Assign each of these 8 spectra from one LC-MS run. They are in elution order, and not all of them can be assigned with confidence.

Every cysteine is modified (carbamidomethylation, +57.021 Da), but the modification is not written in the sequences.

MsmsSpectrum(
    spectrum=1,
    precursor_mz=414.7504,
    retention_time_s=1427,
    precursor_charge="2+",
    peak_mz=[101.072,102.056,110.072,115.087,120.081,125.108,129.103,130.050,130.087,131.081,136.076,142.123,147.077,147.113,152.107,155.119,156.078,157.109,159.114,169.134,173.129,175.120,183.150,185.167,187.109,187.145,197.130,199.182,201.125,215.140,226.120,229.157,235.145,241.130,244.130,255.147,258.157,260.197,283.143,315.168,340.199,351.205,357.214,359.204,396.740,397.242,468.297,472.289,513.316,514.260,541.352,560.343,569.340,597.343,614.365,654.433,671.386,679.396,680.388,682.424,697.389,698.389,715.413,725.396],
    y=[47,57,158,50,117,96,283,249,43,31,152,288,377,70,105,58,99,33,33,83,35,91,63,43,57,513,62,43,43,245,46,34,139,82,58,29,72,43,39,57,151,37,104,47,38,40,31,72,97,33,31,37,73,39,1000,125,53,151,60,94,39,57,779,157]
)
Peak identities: 147.077: y1 +Q, 357.214: y3 +PI, 513.316: y4 +R, 614.365: y5 +T, 715.413: y6 +T, 215.140: b2 +LT, 472.289: b4 +TR, 569.340: b5 +P, 682.424: b6 +I, 130.050: y1-NH3, 597.343: y5-NH3, 698.389: y6-NH3, 197.130: b2-H2O, 187.145: a2, 654.433: a6, 258.157: int TR, 359.204: int TTR, 468.297: int TRPI, 101.072: imm(Q)
Candidates:
1) LTTRPIQ (confidence 0.99)
Formula: C36H65N11O11 | Calculated monoisotopic mass: 827.4865 Da | Protein match: Uncharacterized protein (AXG93_1626s1070, A0A176W7N7) | Protein positions: 65-71 | Measured neutral mass: 827.486 Da | Cleavage: one end was not made by the enzyme

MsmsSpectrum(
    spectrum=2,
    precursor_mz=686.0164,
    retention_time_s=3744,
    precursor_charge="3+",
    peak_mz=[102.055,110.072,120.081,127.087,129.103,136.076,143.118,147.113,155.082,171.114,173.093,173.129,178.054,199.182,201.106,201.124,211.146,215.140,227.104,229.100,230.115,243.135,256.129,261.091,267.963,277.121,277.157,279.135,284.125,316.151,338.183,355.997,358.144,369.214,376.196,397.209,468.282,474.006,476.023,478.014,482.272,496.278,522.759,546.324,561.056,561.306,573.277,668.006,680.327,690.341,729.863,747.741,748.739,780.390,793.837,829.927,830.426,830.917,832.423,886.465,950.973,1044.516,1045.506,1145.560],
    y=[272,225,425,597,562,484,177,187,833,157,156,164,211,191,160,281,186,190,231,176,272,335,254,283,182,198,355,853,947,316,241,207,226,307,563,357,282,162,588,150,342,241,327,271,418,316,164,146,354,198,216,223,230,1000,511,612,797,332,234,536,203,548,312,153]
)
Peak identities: 376.196: y4, 832.423: y8, 1044.516: y10 +PD, 522.759: y10^2+, 1145.560: y11 +T, 573.277: y11^2+, 680.327: y13^2+ +DV, 729.863: y14^2+ +V, 780.390: y15^2+ +T, 829.927: y16^2+ +V, 886.465: y17^2+ +L, 155.082: b2 +GP, 284.125: b3 +E, 397.209: b4 +L, 496.278: b5 +V, 127.087: a2, 256.129: a3, 369.214: a4, 468.282: a5, 316.151: int TVD, 102.055: imm(E), 830.426: y16^2+ isotope
Candidates:
1) GPELVTVDVTPDKNVDGSGR with an M+1 precursor (confidence 0.99)
Formula: C86H143N25O33 | Calculated monoisotopic mass: 2054.0280 Da | Protein match: PDZ domain-containing protein (AXG93_1847s1530, A0A176VFF8) | Protein positions: 494-513 | Measured neutral mass: 2055.027 Da (M+1 peak)

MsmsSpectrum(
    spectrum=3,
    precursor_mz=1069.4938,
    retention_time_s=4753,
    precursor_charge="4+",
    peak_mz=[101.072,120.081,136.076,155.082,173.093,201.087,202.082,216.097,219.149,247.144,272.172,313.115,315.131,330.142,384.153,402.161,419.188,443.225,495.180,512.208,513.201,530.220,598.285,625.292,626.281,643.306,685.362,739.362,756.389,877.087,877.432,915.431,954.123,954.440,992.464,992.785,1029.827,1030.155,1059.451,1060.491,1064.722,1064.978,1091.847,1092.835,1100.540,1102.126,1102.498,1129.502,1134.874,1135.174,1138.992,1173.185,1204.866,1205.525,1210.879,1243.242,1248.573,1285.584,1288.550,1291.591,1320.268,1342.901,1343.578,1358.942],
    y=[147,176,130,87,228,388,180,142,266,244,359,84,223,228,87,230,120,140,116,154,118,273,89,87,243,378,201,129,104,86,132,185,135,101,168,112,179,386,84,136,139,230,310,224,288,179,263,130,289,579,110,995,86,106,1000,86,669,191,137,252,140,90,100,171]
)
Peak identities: 272.172: y2 +PR, 685.362: y6, 1100.540: y20^2+, 877.087: y24^3+, 915.431: y25^3+ +D, 1029.827: y28^3+ +IDD, 1091.847: y30^3+ +AD, 1134.874: y31^3+ +E, 1173.185: y32^3+ +D, 1210.879: y33^3+ +I, 1248.573: y34^3+ +L, 1320.268: y36^3+ +SQ, 201.087: b2 +AE, 315.131: b3 +N, 402.161: b4 +S, 530.220: b5 +Q, 643.306: b6 +L, 756.389: b7 +I, 1291.591: b36^3+, 384.153: b4-H2O, 512.208: b5-H2O, 513.201: b5-NH3, 625.292: b6-H2O, 626.281: b6-NH3, 739.362: b7-NH3, 173.093: a2, 1064.722: precursor-NH3^4+, 202.082: int NS, 216.097: int SQ, 330.142: int NSQ, 443.225: int NSQL, 101.072: imm(Q), 120.081: imm(F), 1030.155: y28^3+ isotope, 1064.978: precursor-NH3^4+ isotope
Candidates:
1) AENSQLIDEADIDDDRASDGEVAANRDLVNFNDVANEPR with an M+2 precursor (confidence 0.80)
2) AENSQLIDEADIDDDRASDGEVAANRDLVNFN(+0.98)DVANEPR with an M+1 precursor (confidence 0.05)
3) anything else (confidence 0.15)
Deamidation and a 13C precursor both add about 1 Da.
Measured neutral mass: 4273.946 Da (M+2 peak)

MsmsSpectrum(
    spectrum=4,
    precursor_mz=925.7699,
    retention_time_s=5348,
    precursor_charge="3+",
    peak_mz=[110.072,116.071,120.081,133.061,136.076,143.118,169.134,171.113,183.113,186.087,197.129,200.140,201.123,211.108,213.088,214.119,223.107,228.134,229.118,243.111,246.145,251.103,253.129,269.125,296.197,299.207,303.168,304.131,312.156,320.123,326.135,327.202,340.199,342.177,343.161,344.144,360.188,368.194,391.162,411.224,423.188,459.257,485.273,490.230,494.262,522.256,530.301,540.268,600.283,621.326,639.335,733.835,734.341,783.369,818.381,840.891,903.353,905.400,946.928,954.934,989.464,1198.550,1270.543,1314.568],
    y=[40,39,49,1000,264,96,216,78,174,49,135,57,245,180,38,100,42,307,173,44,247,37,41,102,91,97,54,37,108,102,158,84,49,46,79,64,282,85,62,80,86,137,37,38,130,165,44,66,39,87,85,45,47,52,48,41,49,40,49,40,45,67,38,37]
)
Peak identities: 133.061: y1 +N, 246.145: y2 +L, 303.168: y3 +G, 360.188: y4 +G, 459.257: y5 +V, 530.301: y6 +A, 229.118: b2 +EV, 344.144: b3 +D, 540.268: b5 +PV, 639.335: b6 +V, 905.400: b16^2+, 954.934: b17^2+ +V, 228.134: y2-H2O, 342.177: y4-H2O, 343.161: y4-NH3, 211.108: b2-H2O, 326.135: b3-H2O, 423.188: b4-H2O, 522.256: b5-H2O, 621.326: b6-H2O, 989.464: b18-H2O^2+, 201.123: a2, 143.118: int AV-CO, 169.134: int PV-CO, 171.113: int AV, 197.129: int PV, 213.088: int DP, 214.119: int NV, 223.107: int SY-CO, 251.103: int SY, 269.125: int PGN, 296.197: int PVV, 312.156: int VDP, 327.202: int VGGL, 368.194: int PGNV, 411.224: int VDPV, 110.072: imm(H), 136.076: imm(Y)
Candidates:
1) EVDPVVYNMLHEDPGNVSYSAVGGLN (confidence 0.90)
Formula: C121H183N31O42S | Calculated monoisotopic mass: 2774.2858 Da | Measured neutral mass: 2774.288 Da | Cleavage: one end was not made by the enzyme

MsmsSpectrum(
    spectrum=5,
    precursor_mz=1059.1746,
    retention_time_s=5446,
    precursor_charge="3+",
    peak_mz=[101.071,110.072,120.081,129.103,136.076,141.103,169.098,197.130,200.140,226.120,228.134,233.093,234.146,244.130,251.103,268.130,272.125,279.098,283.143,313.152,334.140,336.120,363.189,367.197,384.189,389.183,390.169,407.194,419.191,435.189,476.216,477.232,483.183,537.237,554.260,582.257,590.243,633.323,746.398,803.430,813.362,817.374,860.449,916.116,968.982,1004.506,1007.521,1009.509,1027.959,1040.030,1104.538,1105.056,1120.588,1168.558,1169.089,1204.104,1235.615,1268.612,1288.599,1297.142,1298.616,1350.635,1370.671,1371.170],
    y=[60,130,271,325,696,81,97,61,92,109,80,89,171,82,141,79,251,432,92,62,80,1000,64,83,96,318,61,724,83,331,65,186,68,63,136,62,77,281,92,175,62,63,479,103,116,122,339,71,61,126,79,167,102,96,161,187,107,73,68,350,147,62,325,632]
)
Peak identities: 234.146: y2 +SK, 363.189: y3 +E, 477.232: y4 +N, 633.323: y6 +GV, 746.398: y7 +L, 803.430: y8 +G, 860.449: y9 +G, 1007.521: y10 +F, 1120.588: y11 +L, 1235.615: y12 +D, 1350.635: y13 +D, 968.982: y18^2+, 1004.506: y19^2+ +A, 1040.030: y20^2+ +A, 1104.538: y21^2+ +E, 1168.558: y22^2+ +Q, 1204.104: y23^2+ +A, 1268.612: y24^2+ +E, 1297.142: y25^2+ +G, 1370.671: y26^2+ +F, 279.098: b2 +YD, 336.120: b3 +G, 435.189: b4 +V, 582.257: b5 +F, 1027.959: b19^2+, 129.103: y1-H2O, 1288.599: y25-NH3^2+, 251.103: a2, 407.194: a4, 554.260: a5, 141.103: int AP-CO, 169.098: int AP, 197.130: int PV, 228.134: int GGL, 272.125: int DGV, 334.140: int FGE, 419.191: int DGVF, 590.243: int PVYDD, 101.071: imm(Q), 120.081: imm(F), 136.076: imm(Y), 1371.170: y26^2+ isotope
Candidates:
1) YDGVFGEAQEAARAPVYDDLFGGLGVNESK with an M+1 precursor (confidence 0.99)
Formula: C141H208N36O48 | Calculated monoisotopic mass: 3173.4942 Da | Protein match: J domain-containing protein (AXG93_2189s1230, A0A176WQV3) | Protein positions: 142-171 | Measured neutral mass: 3174.502 Da (M+1 peak)

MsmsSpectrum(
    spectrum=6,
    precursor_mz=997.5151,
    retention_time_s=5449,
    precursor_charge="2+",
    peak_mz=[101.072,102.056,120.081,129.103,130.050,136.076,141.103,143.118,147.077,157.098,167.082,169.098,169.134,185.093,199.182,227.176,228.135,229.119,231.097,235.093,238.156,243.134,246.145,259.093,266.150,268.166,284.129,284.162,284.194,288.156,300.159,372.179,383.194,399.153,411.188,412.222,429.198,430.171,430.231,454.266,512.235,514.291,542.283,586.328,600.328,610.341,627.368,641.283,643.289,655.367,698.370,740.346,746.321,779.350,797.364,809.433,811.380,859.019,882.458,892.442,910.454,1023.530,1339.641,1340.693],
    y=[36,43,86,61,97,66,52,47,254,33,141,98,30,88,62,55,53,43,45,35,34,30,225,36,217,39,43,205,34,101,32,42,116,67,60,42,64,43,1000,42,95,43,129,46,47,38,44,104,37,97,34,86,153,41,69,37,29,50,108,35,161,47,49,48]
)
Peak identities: 147.077: y1 +Q, 246.145: y2 +V, 430.231: y4 +PS, 227.176: b2 +II, 542.283: b5 +EEG, 655.367: b6 +L, 130.050: y1-NH3, 228.135: y2-H2O, 229.119: y2-NH3, 412.222: y4-H2O, 199.182: a2, 514.291: a5, 627.368: a6, 266.150: int PSV-H2O, 268.166: int GLP, 284.162: int PSV, 300.159: int EGL, 372.179: int IEE, 383.194: int PGLD, 429.198: int IEEG, 512.235: int PGLDE, 641.283: int PGLDEE, 101.072: imm(Q), 102.056: imm(E)
Candidates:
1) IIEEGLPGLDEEVGLPSVQ (confidence 0.90)
Formula: C88H144N20O32 | Calculated monoisotopic mass: 1993.0256 Da | Protein match: WRC domain-containing protein (AXG93_3612s1310, A0A176WB32) | Protein positions: 207-225 | Measured neutral mass: 1993.016 Da | Cleavage: one end was not made by the enzyme

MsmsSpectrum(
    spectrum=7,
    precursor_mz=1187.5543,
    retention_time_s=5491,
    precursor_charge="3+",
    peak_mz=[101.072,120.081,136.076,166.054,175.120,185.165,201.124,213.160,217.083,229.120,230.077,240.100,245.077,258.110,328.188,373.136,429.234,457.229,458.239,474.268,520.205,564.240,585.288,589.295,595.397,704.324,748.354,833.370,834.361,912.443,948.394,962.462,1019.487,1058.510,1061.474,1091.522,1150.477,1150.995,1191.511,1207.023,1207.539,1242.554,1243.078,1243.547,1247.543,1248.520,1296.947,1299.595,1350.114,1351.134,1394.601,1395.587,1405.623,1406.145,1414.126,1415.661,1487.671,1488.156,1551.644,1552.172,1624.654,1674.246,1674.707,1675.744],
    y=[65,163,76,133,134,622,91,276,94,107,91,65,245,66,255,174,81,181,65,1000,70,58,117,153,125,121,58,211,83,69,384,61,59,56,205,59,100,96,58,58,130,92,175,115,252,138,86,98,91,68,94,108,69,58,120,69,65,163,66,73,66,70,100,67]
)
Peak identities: 175.120: y1 +R, 474.268: y4 +PTT, 589.295: y5 +D, 704.324: y6 +D, 833.370: y7 +E, 948.394: y8 +D, 1061.474: y9 +L, 1247.543: y11 +GE, 1394.601: y12 +F, 1624.654: y14 +N(+0.98)D, 1150.995: y19^2+, 1207.539: y20^2+ +L, 1299.595: y22^2+ +LA, 1350.114: y23^2+ +T, 1488.156: y25^2+ +FE, 1674.246: y28^2+ +DEQ, 213.160: b2 +VL, 328.188: b3 +D, 457.229: b4 +E, 585.288: b5 +Q, 962.462: b8 +FET, 229.120: y4-NH3^2+, 1405.623: y24-H2O^2+, 1406.145: y24-NH3^2+, 1058.510: b9-NH3, 185.165: a2, 429.234: a4, 217.083: int DE-CO, 240.100: int EQ-H2O, 245.077: int DE, 258.110: int EQ, 373.136: int DEQ, 520.205: int DEQF, 564.240: int REYD, 101.072: imm(Q), 120.081: imm(F), 136.076: imm(Y)
Candidates:
1) VLDEQFETLALREYDIN(+0.98)DFGELDEDDPTTR with an M+1 precursor (confidence 0.90)
Formula: C154H231N37O60 | Calculated monoisotopic mass: 3558.6162 Da | Protein match: Protein LTV1 homolog (AXG93_1865s1110, A0A176WH87) | Protein positions: 307-336 | Measured neutral mass: 3559.641 Da (M+1 peak)

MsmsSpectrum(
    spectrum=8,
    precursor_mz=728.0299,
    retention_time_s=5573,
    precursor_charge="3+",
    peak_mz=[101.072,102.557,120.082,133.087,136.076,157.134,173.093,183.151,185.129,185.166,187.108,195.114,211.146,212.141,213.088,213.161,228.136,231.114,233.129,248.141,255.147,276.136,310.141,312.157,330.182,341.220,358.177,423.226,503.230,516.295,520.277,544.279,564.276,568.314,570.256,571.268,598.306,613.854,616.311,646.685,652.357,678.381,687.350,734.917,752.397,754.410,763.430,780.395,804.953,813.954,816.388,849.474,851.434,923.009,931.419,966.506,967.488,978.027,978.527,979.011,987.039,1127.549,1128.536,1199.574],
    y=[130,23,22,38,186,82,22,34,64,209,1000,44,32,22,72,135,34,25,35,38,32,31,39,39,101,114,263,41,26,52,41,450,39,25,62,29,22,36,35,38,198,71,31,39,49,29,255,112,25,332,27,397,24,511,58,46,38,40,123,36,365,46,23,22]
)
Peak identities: 187.108: y2 +PA, 544.279: y5 +PPY, 754.410: y7 +PL, 966.506: y9 +PD, 185.129: b2 +AL, 503.230: b5 +GCT, 616.311: b6 +L, 687.350: b7 +A, 816.388: b8 +E, 931.419: b9 +D, 851.434: y8-H2O, 598.306: b6-H2O, 1127.549: b11-H2O, 157.134: a2, 310.141: int PDP, 358.177: int PPY, 423.226: int PDPL, 520.277: int PDPLP, 568.314: int PLPPY, 136.076: imm(Y)
Candidates:
1) ALGCTLAEDLTAPDPLPPYPA (confidence 0.99)
Formula: C98H152N22O32S | Calculated monoisotopic mass: 2181.0664 Da | Measured neutral mass: 2181.068 Da | Cleavage: one end was not made by the enzyme

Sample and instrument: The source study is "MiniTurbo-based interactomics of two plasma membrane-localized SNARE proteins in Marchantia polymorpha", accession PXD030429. Sampled organism(s): Marchantia polymorpha. The study sets up miniTurbo-based proximity biotin labelling in the liverwort Marchantia polymorpha, using the plasma membrane SNARE proteins MpSYP12A and MpSYP13B as baits. Streptavidin pulldowns are compared with a Myc co-immunoprecipitation approach to identify candidate interactors of each SNARE. Digestion: trypsin. Instrument: Q Exactive (fragmentation by HCD).